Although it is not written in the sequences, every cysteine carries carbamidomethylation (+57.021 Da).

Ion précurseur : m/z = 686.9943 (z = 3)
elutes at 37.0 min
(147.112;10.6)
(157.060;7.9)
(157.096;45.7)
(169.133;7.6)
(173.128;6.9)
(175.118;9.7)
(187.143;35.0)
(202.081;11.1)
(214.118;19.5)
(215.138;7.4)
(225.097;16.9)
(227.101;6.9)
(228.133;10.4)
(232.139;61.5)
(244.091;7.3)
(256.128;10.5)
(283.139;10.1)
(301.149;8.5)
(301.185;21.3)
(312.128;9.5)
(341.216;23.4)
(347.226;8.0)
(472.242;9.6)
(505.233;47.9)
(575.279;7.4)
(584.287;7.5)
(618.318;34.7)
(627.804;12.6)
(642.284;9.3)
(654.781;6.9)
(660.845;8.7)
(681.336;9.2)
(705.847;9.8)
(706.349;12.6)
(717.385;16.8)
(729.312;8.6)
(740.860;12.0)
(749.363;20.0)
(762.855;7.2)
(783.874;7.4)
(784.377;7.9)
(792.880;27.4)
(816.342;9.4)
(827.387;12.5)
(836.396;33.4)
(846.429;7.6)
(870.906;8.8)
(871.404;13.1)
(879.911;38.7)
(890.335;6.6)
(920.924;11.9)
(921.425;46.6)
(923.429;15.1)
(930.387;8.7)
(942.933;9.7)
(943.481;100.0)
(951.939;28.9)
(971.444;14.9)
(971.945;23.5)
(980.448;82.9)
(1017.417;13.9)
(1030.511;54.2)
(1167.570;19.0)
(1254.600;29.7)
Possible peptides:
* VGGSSSSSGVSHSPEVLGTDGR: 99%
Modifications: none | Explained intensity: 74% | Backbone bonds with an ion: 18 of 21 | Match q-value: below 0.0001 | Source protein: Ig-like domain-containing protein (A0A671Z3X6) | Location: 55-76 | Stretches of unproven order: G9-V10, G18-D20
Peak assignments:
  943.481 y9
  980.448 y21^2
  232.139 y2
  1030.511 y10
  505.233 y5
  157.096 b2
  879.911 y18^2
  618.318 y6
  836.396 y17^2
  1254.600 y12
  951.939 y20^2
  792.880 y16^2
  971.945 y21-H2O^2 M+1
  749.363 y15^2
  214.118 b3
  1167.570 y11
  225.097 SH internal
  717.385 y7
  923.429 y19^2
  971.444 y21-H2O^2
  871.404 y18-NH3^2
  627.804 y12^2
  706.349 y14^2 M+1
  827.387 y17-H2O^2
  202.081 GGS internal
  283.139 b4-H2O
  705.847 y14^2
  175.118 y1
  942.933 b21^2
  472.242 y9^2
  312.128 SHS internal
  870.906 y18-H2O^2
  301.149 b4
  784.377 y16-H2O^2 M+1
  846.429 y8
  584.287 y11^2
  783.874 y16-H2O^2
  575.279 y11-H2O^2
  227.101 PE internal

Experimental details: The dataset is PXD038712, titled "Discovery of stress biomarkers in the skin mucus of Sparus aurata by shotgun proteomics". Organism(s): Sparus aurata. Experimental condition: material: skin mucus; treatment: hypoxia. The protein sample was treated with trypsin for digestion. Source instrument: Q Exactive.